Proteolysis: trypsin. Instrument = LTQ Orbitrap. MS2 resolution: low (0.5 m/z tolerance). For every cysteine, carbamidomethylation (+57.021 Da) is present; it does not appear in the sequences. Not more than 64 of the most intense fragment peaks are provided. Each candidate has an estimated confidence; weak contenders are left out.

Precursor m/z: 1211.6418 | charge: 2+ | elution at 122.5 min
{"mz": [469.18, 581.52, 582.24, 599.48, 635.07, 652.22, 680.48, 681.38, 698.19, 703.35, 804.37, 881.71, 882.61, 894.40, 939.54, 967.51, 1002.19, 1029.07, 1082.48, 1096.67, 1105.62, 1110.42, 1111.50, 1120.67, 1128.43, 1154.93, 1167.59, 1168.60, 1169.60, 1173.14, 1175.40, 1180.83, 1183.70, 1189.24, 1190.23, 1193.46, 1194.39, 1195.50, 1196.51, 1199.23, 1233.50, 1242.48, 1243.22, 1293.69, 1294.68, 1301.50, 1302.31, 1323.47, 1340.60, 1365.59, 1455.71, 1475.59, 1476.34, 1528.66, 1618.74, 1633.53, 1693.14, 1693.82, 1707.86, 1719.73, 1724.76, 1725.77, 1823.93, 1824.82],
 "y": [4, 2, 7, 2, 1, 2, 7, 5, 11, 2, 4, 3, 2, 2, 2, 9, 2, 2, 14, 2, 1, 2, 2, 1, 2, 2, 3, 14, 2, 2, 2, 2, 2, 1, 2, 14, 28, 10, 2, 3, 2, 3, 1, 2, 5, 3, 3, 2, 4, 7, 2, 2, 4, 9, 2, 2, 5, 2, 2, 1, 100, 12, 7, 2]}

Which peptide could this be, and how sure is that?
QIEDLVPVYAVLDYTNSEIIK
Confidence in the match: very high
Could also be: none close

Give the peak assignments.
* 469.18 = b4-17
* 582.24 = b5-17
* 698.19 = b6
* 703.35 = y6
* 804.37 = y7
* 894.40 = b8
* 967.51 = y8
* 1082.48 = y9
* 1128.43 = b10
* 1195.50 = y10
* 1196.51 = y10 13C
* 1294.68 = y11
* 1323.47 = b12-17
* 1340.60 = b12
* 1365.59 = y12
* 1455.71 = b13
* 1528.66 = y13
* 1618.74 = b14
* 1719.73 = b15
* 1724.76 = y15
* 1725.77 = y15 13C
* 1823.93 = y16
* 1824.82 = y16 13C